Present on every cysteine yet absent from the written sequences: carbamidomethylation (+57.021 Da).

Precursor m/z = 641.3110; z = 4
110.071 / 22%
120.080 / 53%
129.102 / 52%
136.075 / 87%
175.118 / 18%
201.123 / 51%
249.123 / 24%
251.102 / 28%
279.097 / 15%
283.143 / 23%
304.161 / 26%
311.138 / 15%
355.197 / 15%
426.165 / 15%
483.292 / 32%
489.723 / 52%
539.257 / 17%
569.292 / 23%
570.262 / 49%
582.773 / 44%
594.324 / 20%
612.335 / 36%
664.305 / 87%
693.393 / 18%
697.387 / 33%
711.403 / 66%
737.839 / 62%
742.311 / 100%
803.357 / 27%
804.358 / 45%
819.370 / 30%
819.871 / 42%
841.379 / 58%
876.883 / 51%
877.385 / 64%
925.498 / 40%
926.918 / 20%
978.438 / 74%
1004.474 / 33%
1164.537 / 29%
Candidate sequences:
#1 DIKPGTVVDYFYSVHVGDHEER: confident
Modified residues: none; Formula: C115H168N30O37; Theoretical neutral mass: 2561.2187 Da; Backbone bonds with an ion: 14 of 21
Marked peaks: immonium H 110.071, immonium F 120.080, immonium Y 136.075, y1 175.118, a2 201.123, internal YS 251.102, internal DY 279.097, internal YF-CO 283.143, y2 304.161, internal YF 311.138, internal PGTV 355.197, internal DYF 426.165, y8^2+ 489.723, y9^2+ 539.257, internal PGTVVD 569.292, y4 570.262, y10^2+ 582.773, b6-H2O 594.324, b6 612.335, y11^2+ 664.305, b7-H2O 693.393, b7 711.403, y12^2+ 737.839, y6 742.311, y13^2+ 819.370, y13^2+ M+1 819.871, y7 841.379, y14^2+ 876.883, y14^2+ M+1 877.385, b9 925.498, y8 978.438, y10 1164.537

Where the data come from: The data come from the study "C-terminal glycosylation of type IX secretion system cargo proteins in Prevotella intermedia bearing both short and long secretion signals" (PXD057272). The analysed material came from Prevotella intermedia ATCC 25611 = DSM 20706. Experimental condition: strain: ATCC 25611; medium: brain-heart infusion and tryptic soy broth with hemin, vitamin K and cysteine; time: 24 h growth. The enzyme used for digestion was trypsin. Instrument for these spectra: Orbitrap Fusion Lumos.